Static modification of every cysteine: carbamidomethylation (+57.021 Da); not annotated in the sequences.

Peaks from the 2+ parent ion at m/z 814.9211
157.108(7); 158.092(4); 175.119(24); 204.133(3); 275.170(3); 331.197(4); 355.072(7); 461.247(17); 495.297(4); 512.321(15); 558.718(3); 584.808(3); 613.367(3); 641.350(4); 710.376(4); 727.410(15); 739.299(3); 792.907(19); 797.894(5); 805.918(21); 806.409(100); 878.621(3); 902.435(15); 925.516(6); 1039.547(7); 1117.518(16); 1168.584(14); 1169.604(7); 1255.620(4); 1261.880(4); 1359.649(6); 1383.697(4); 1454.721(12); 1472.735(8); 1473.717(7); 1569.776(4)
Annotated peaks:
- y1+, 175.12
- y4+, 461.25
- y8+, 902.44
- y10+, 1117.52
- y12+, 1359.65
- y13+, 1472.74
- b4+, 512.32
- b5+, 613.37
- b6+, 727.41
- b8+, 925.52
- b9+, 1039.55
- b10+, 1168.58
- b10++, 584.81
- b11+, 1255.62
- b12+, 1383.70
- b13+, 1454.72
- y1-H2O+, 157.11
- y1-NH3+, 158.09
- b4-NH3+, 495.30
- b6-NH3+, 710.38
- parent-H2O++, 805.92
- parent-NH3++, 806.41
Top candidate: RLLETNPTNESQAR (99%)
Mods: none; Elemental formula: C66H113N23O25; Calculated mass: 1627.8278 Da; Intensity explained: 80%; Backbone bonds with an ion: 11 of 13; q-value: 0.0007; Measured neutral mass: 1627.828 Da; Stretches of unproven order: L3-E4, P7-T8

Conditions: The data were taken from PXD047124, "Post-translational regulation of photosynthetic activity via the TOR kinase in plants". The sample is from Nicotiana benthamiana. Conditions of this sample: material: leaf; treatment: AZD-8055 (TOR inhibitor); dose: 10 µM. Digestion: trypsin. Spectra from Q Exactive, fragmentation method HCD.